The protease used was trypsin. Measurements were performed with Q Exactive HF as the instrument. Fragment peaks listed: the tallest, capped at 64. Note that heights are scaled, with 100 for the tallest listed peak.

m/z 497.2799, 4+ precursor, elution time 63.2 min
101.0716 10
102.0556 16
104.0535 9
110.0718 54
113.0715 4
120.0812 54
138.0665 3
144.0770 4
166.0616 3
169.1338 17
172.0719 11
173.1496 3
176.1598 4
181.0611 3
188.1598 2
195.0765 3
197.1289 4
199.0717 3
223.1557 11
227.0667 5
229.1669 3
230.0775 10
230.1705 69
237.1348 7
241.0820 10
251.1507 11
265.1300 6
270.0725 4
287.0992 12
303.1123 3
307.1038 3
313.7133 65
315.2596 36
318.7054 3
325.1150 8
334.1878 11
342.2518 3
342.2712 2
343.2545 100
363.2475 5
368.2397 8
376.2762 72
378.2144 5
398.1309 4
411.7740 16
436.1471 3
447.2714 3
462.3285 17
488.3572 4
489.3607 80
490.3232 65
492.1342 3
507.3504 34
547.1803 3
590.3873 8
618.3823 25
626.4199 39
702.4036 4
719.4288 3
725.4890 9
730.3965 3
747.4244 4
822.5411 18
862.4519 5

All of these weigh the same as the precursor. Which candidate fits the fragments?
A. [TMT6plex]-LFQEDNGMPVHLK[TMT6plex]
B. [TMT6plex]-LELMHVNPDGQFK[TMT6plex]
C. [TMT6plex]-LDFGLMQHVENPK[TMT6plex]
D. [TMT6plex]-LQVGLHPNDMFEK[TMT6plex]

It is A, [TMT6plex]-LFQEDNGMPVHLK[TMT6plex].

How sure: 0.99
Ion assignments: {"101.0716": "imm Q", "102.0556": "imm E", "104.0535": "imm M", "110.0718": "imm H", "120.0812": "imm F", "144.0770": "internal NG-CO", "169.1338": "internal PV-CO", "172.0719": "internal NG", "197.1289": "internal PV", "223.1557": "internal HL-CO", "230.0775": "internal DN", "230.1705": "tag ion", "237.1348": "internal VH", "251.1507": "internal HL", "287.0992": "internal DNG", "303.1123": "internal NGM", "313.7133": "y3++", "315.2596": "a1", "334.1878": "internal PVH", "343.2545": "b1", "363.2475": "y4++", "376.2762": "y1", "411.7740": "y5++", "447.2714": "internal PVHL", "462.3285": "a2", "489.3607": "y2", "490.3232": "b2", "590.3873": "a3", "618.3823": "b3", "626.4199": "y3", "719.4288": "a4", "725.4890": "y4", "730.3965": "b4-NH3", "747.4244": "b4", "822.5411": "y5", "862.4519": "b5"}